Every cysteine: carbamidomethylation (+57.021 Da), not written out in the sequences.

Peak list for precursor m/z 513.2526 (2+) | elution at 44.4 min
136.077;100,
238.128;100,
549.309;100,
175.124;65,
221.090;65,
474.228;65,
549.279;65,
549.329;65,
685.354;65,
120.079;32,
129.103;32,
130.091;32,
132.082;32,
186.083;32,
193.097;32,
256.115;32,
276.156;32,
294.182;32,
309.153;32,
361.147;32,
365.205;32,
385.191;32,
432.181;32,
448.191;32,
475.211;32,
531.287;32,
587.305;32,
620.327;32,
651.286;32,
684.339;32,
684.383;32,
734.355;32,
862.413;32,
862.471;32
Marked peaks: 294.182 [y2], 365.205 [y3], 549.309 [y5], 620.327 [y6], 734.355 [y7], 862.413 [y9], 221.090 [b2], 129.103 [y1-18], 130.091 [y1-17], 531.287 [y5-18], 193.097 [a2], 120.079 [F immonium], 136.077 [Y immonium]
Top candidate: YGANAPSAFK (confidence 99%)
Mods: none
Mass error: -7.0 ppm
Intensity explained: 39%
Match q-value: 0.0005
Precursor neutral mass: 1024.491 Da
Stretches of unproven order: P6-S7, F9-K10

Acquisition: Recorded for this sample: organism: Helicobacter pylori. The enzyme used for digestion was trypsin.